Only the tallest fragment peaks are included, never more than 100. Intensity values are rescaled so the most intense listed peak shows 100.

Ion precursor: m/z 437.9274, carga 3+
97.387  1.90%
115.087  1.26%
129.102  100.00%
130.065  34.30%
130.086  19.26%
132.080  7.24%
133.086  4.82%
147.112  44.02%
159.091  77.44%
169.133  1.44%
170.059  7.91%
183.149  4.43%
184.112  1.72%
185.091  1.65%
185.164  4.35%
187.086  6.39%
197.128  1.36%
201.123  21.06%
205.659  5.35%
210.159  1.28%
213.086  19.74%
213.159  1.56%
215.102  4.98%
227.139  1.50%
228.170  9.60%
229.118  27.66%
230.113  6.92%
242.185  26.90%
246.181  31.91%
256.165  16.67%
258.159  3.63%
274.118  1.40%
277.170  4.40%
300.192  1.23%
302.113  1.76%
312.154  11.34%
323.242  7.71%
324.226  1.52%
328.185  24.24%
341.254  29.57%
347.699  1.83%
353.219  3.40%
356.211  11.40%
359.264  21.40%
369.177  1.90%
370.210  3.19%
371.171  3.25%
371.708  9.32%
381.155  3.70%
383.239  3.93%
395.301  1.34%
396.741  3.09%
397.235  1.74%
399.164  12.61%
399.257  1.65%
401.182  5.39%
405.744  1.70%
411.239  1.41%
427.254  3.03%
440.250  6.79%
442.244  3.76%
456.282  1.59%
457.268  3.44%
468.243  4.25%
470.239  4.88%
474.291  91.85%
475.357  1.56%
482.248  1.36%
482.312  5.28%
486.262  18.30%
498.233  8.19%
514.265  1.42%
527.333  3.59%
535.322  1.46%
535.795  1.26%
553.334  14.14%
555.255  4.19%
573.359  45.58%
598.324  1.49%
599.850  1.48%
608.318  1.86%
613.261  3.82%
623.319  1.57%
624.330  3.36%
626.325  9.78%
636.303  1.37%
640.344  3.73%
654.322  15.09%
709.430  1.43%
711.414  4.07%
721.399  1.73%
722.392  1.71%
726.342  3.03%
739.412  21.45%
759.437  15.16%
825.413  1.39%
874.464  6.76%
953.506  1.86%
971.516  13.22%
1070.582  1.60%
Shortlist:
1. LKVPDWVDIVK (prob. 50%)
2. LKVPDWVDLVK (prob. 50%)
Annotated peaks (best match):
y1-H2O 129.102
y1-NH3 130.086
y1 147.112
W immonium 159.091
internal VP-CO 169.133
internal PD-CO 185.091
internal IV-CO 185.164
internal VP 197.128
internal DI-CO 201.123
internal PD 213.086
internal IV 213.159
internal VD 215.102
y2-H2O 228.170
internal DI 229.118
b2 242.185
y2 246.181
internal DW-CO 274.118
b5^2+ 277.170
internal DW 302.113
internal VPD 312.154
b3-H2O 323.242
b3-NH3 324.226
internal VDI 328.185
b3 341.254
y3 359.264
b6^2+ 370.210
y6-NH3^2+ 371.708
internal PDW 399.164
internal DWV 401.182
internal VDIV 427.254
internal KVPD 440.250
y4-H2O 456.282
y4-NH3 457.268
y4 474.291
y8^2+ 486.262
internal VPDW 498.233
internal WVDI 514.265
b5-H2O 535.322
y9^2+ 535.795
b5 553.334
y5 573.359
internal PDWVD 613.261
a6 711.414
b6-H2O 721.399
b6-NH3 722.392
internal PDWVDI 726.342
b6 739.412
y6 759.437
y7 874.464
b8 953.506
y8 971.516
y9 1070.582

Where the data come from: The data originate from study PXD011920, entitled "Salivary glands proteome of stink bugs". Recorded for this sample: material: salivary glands (mature females); extract: soluble protein, trypsin digest. The proteins underwent trypsin digestion. Which instrument? Q Exactive Plus.